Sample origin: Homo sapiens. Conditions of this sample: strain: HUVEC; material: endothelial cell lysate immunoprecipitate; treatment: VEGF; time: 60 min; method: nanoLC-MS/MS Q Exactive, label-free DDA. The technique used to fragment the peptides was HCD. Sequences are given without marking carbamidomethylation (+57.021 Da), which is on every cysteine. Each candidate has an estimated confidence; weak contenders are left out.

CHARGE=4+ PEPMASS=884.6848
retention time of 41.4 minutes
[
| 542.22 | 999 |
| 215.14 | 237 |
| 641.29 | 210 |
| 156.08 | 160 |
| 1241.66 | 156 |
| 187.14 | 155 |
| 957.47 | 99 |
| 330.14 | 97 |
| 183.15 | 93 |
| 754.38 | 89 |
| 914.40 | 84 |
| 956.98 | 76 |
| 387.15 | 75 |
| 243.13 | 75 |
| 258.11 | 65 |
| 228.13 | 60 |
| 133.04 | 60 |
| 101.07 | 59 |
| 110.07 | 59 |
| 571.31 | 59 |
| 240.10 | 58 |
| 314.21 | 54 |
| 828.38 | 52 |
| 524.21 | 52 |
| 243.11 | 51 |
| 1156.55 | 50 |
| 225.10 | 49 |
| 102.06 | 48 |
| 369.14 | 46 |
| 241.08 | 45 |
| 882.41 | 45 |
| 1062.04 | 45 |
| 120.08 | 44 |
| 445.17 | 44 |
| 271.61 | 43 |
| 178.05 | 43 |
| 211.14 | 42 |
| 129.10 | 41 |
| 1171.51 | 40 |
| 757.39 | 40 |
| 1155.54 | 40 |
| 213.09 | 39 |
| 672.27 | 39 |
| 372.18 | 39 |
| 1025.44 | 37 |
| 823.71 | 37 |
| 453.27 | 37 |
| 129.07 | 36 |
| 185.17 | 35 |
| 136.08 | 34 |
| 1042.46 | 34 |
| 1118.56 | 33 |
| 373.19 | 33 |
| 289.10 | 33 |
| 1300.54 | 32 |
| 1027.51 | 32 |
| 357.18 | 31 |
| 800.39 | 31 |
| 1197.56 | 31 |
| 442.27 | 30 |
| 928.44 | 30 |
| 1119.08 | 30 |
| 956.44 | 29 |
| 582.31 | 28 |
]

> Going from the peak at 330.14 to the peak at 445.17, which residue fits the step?
With a residue mass of 115.03, aspartate (D) matches the gap of 115.03.

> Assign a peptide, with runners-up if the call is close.
TLVQEWTVQRPGQTCQPILEEQCLVPDSSH, very strong, 99%

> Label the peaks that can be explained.
imm(Q) = 101.07 | imm(E) = 102.06 | imm(H) = 110.07 | imm(C(cam)) = 133.04 | y1 = 156.08 | int PI-CO = 183.15 | a2 = 187.14 | int PI = 211.14 | int PD = 213.09 | b2 = 215.14 | y2-H2O = 225.10 | int VQ = 228.13 | int QE-H2O = 240.10 | y2 = 243.11 | int LE = 243.13 | int QE = 258.11 | y5^2 = 271.61 | int CQ = 289.10 | b3 = 314.21 | y3 = 330.14 | int VQE = 357.18 | int EEQ-H2O = 369.14 | int LEE = 372.18 | int CLV = 373.19 | int EEQ = 387.15 | b4 = 442.27 | y4 = 445.17 | int PILE = 453.27 | y5-H2O = 524.21 | y5 = 542.22 | b5 = 571.31 | int PILEE = 582.31 | y6 = 641.29 | y7 = 754.38 | b6 = 757.39 | y8 = 914.40 | y16^2 = 956.44 | b16^2 = 956.98 | b16^2+i = 957.47 | y9-NH3 = 1025.44 | y9 = 1042.46 | b18^2 = 1062.04 | y10 = 1171.51 | b10 = 1241.66

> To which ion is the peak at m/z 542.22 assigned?
The ion observed at m/z 542.22 is y5. It represents the last 5 residues (PDSSH), charge 1+.

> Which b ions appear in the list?
b2, b3, b4, b5, b6, b10, b16 and b18.

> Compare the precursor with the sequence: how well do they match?
Using the theoretical m/z of 884.6791, one obtains an error of +6.5 ppm.

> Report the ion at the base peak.
The signal at m/z 542.22 is annotated y5: the last 5 residues (PDSSH), charge 1+.